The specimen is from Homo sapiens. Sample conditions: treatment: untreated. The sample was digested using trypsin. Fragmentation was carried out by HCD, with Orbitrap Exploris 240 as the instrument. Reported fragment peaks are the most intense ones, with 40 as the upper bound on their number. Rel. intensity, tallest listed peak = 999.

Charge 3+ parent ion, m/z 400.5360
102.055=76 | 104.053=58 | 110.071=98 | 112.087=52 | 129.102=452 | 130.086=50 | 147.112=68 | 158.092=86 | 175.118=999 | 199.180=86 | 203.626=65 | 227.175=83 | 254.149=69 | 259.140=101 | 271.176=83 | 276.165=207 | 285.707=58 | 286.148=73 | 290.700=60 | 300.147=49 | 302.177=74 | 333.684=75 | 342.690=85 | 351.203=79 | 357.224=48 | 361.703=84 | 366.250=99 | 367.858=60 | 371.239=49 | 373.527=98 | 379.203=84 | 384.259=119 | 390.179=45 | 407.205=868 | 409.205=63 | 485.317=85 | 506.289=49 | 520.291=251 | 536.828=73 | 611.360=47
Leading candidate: KKM(ox)M(ox)EIMTR
Assignment confidence: confident
Modifications: oxidation on M3 and oxidation on M4; Monoisotopic mass: 1198.5872 Da; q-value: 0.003; Measured neutral mass: 1198.586 Da
Annotation: immonium E 102.055; immonium M 104.053; immonium R-17 112.087; b_2^2 129.102; y_1-17 158.092; y_1 175.118; y_2-17 259.140; y_2 276.165; prec-64^3 379.203; y_3-17 390.179; y_3 407.205; y_4 520.291